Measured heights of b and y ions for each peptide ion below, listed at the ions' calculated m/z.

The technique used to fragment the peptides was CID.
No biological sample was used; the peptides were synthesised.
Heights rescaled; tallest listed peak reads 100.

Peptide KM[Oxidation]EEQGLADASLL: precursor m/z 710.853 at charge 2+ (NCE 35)
(245.186 9) y2
(332.218 5) y3
(403.255 4) y4
(405.180 2) b3
(452.216 2) b8(2+)
(509.729 5) b9(2+)
(518.282 10) y5
(534.223 14) b4
(545.248 10) b10(2+)
(588.764 25) b11(2+)
(589.319 32) y6
(645.306 100) b12(2+)
(662.281 14) b5
(702.403 15) y7
(719.303 1) b6
(759.425 9) y8
(832.387 43) b7
(887.483 9) y9
(903.424 35) b8
(1016.526 2) y10
(1018.451 18) b9
(1089.488 24) b10
(1145.568 2) y11
(1176.520 29) b11

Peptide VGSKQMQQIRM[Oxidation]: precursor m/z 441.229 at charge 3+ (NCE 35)
(157.097 6) b2
(166.053 4) y1
(282.152 3) y4(2+)
(316.165 5) b6(2+)
(322.154 17) y2
(346.181 3) y5(2+)
(372.224 7) b4
(380.195 16) b7(2+)
(411.702 4) y6(2+)
(435.238 11) y3
(500.283 6) b5
(539.778 5) y8(2+)
(563.297 45) y4
(578.816 17) b10(2+)
(583.294 50) y9(2+)
(611.805 100) y10(2+)
(631.323 5) b6
(691.356 4) y5
(759.382 2) b7

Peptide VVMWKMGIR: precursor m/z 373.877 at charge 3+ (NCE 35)
(199.144 9) b2
(395.723 4) y6(2+)
(461.243 100) y7(2+)
(510.778 6) y8(2+)

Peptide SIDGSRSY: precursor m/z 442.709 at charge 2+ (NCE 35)
(182.081 4) y1
(201.123 33) b2
(269.113 3) y2
(316.150 6) b3
(342.651 5) y6(2+)
(352.172 2) b7(2+)
(373.172 2) b4
(425.214 11) y3
(512.246 4) y4
(569.268 17) y5
(616.305 3) b6
(684.295 100) y6
(703.337 6) b7

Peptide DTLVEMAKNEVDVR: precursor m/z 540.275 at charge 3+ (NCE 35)
(175.119 7) y1
(217.082 13) b2
(244.645 7) y4(2+)
(274.187 22) y2
(330.166 11) b3
(366.188 7) y6(2+)
(389.214 47) y3
(429.234 20) b4
(430.235 13) y7(2+)
(444.728 13) b8(2+)
(465.754 9) y8(2+)
(488.283 33) y4
(501.750 13) b9(2+)
(531.274 42) y9(2+)
(558.277 9) b5
(566.271 42) b10(2+)
(595.795 44) y10(2+)
(615.805 53) b11(2+)
(617.325 18) y5
(645.330 49) y11(2+)
(673.319 13) b12(2+)
(689.317 11) b6
(701.872 100) y12(2+)
(722.853 7) b13(2+)
(731.368 16) y6
(752.395 2) y13(2+)
(760.355 11) b7
(888.450 7) b8
(1131.535 4) b10

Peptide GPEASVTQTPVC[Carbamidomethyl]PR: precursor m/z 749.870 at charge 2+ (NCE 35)
(272.172 12) y2
(284.124 5) b3
(355.161 5) b4
(429.219 2) y7(2+)
(432.202 16) y3
(442.193 7) b5
(479.742 1) y8(2+)
(529.277 4) y9(2+)
(531.271 32) y4
(541.262 15) b6
(572.793 5) y10(2+)
(608.311 2) y11(2+)
(628.324 100) y5
(642.309 8) b7
(672.832 2) y12(2+)
(721.359 11) y13(2+)
(729.371 64) y6
(770.368 15) b8
(857.430 22) y7
(871.416 29) b9
(958.477 73) y8
(968.468 9) b10
(1057.546 18) y9
(1067.537 12) b11
(1144.578 14) y10
(1215.615 2) y11
(1227.567 8) b12
(1324.620 2) b13

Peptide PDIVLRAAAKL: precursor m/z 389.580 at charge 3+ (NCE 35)
(132.102 4) y1
(213.087 20) b2
(260.197 2) y2
(315.208 2) y6(2+)
(326.171 8) b3
(331.234 5) y3
(347.716 6) b6(2+)
(371.750 35) y7(2+)
(418.753 3) b8(2+)
(421.285 35) y8(2+)
(425.239 3) b4
(454.272 6) b9(2+)
(473.308 3) y5
(477.827 61) y9(2+)
(518.319 12) b10(2+)
(535.340 100) y10(2+)
(538.324 2) b5
(629.409 1) y6
(694.425 1) b6
(742.493 1) y7
(836.499 3) b8
(841.562 2) y8
(907.536 7) b9

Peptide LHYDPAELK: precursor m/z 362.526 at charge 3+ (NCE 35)
(130.602 2) y2(2+)
(147.113 4) y1
(195.123 2) y3(2+)
(230.642 5) y4(2+)
(251.150 3) b2
(260.197 16) y2
(265.124 31) b4(2+)
(279.168 28) y5(2+)
(313.650 36) b5(2+)
(336.682 7) y6(2+)
(349.169 100) b6(2+)
(389.239 99) y3
(414.214 22) b3
(418.213 2) y7(2+)
(460.277 38) y4
(470.232 3) b8(2+)
(529.241 32) b4
(557.329 14) y5
(626.293 34) b5
(697.330 3) b6

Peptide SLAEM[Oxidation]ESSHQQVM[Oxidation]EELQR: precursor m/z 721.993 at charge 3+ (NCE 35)
(272.160 3) b3
(303.178 4) y2
(401.203 2) b4
(411.195 8) y6(2+)
(416.262 7) y3
(460.729 6) y7(2+)
(494.706 1) b9(2+)
(524.758 2) y8(2+)
(545.304 7) y4
(548.238 3) b5
(558.735 2) b10(2+)
(588.788 6) y9(2+)
(622.764 35) b11(2+)
(657.317 10) y10(2+)
(672.298 24) b12(2+)
(674.347 14) y5
(677.281 5) b6
(700.833 20) y11(2+)
(744.349 14) y12(2+)
(745.816 9) b13(2+)
(764.313 1) b7
(808.870 18) y13(2+)
(810.337 8) b14(2+)
(821.382 27) y6
(851.345 2) b8
(874.859 12) b15(2+)
(882.388 37) y14(2+)
(920.451 17) y7
(931.401 11) b16(2+)
(946.909 39) y15(2+)
(982.428 100) y16(2+)
(988.404 3) b9
(995.430 15) b17(2+)
(1038.970 1) y17(2+)
(1048.509 2) y8
(1116.463 1) b10
(1244.521 4) b11
(1343.590 3) b12

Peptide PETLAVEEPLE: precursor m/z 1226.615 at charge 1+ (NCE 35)
(358.197 3) y3
(441.234 3) b4
(487.240 1) y4
(512.271 11) b5
(611.340 25) b6
(715.351 3) y6
(740.383 23) b7
(786.388 4) y7
(869.425 100) b8
(899.472 2) y8
(966.478 8) b9
(1000.520 2) y9
(1079.562 32) b10

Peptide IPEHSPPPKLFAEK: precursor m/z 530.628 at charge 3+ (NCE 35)
(211.144 5) b2
(340.187 3) b3
(379.695 3) b7(2+)
(416.750 3) y7(2+)
(465.276 5) y8(2+)
(477.246 3) b4
(494.261 14) y4
(513.803 8) y9(2+)
(548.811 8) b10(2+)
(557.319 16) y10(2+)
(564.278 5) b5
(607.345 11) y5
(625.848 24) y11(2+)
(657.864 8) b12(2+)
(661.330 5) b6
(690.370 35) y12(2+)
(722.385 16) b13(2+)
(735.440 3) y6
(738.896 100) y13(2+)
(832.493 8) y7
(1026.598 8) y9